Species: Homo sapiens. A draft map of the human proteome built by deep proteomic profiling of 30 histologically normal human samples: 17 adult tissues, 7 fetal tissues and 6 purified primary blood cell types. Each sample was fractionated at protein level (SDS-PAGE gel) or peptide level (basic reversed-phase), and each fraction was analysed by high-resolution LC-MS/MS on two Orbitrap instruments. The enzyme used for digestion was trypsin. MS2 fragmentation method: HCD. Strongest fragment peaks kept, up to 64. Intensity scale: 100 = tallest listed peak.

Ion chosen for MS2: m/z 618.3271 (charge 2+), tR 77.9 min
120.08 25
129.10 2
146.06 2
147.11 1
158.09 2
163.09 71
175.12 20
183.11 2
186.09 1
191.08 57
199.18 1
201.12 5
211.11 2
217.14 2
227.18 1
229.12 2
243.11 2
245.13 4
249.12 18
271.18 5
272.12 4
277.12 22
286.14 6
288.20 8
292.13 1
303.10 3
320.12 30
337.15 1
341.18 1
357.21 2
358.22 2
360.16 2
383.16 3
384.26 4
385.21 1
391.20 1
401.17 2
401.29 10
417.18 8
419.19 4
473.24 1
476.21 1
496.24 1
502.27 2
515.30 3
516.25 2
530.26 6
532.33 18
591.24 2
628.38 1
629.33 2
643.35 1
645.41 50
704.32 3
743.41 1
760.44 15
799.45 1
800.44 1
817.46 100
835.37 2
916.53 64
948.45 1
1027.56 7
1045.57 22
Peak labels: 175.12 y1 +R, 288.20 y2 +I, 401.29 y3 +L, 532.33 y4 +M, 645.41 y5 +I, 760.44 y6 +D, 817.46 y7 +G, 916.53 y8 +V, 1045.57 y9 +E, 191.08 b1 +(carb)-F, 320.12 b2 +E, 419.19 b3 +V, 476.21 b4 +G, 591.24 b5 +D, 704.32 b6 +I, 835.37 b7 +M, 948.45 b8 +L, 158.09 y1-NH3, 271.18 y2-NH3, 384.26 y3-NH3, 515.30 y4-NH3, 628.38 y5-NH3, 743.41 y6-NH3, 799.45 y7-H2O, 800.44 y7-NH3, 1027.56 y9-H2O, 163.09 a1, 292.13 a2, 391.20 a3, 199.18 int LI-CO, 201.12 int EV-CO, 211.11 int EV-H2O, 217.14 int IM-CO, 227.18 int LI, 229.12 int EV, 245.13 int IM, 272.12 int VGD, 286.14 int EVG, 358.22 int IML, 360.16 int DIM, 385.21 int VGDI, 401.17 int EVGD, 417.18 int GDIM, 473.24 int DIML, 120.08 F immonium
Match: (carb)-FEVGDIMLIR
Conf.: almost certain, 99%
Modified residues: carbamylation on the N-terminus
Elemental formula: C55H90N14O16S
Calculated monoisotopic mass: 1234.6380 Da
Share of listed intensity explained: 89%
Protein's organism: Homo sapiens
Neutral mass: 1234.640 Da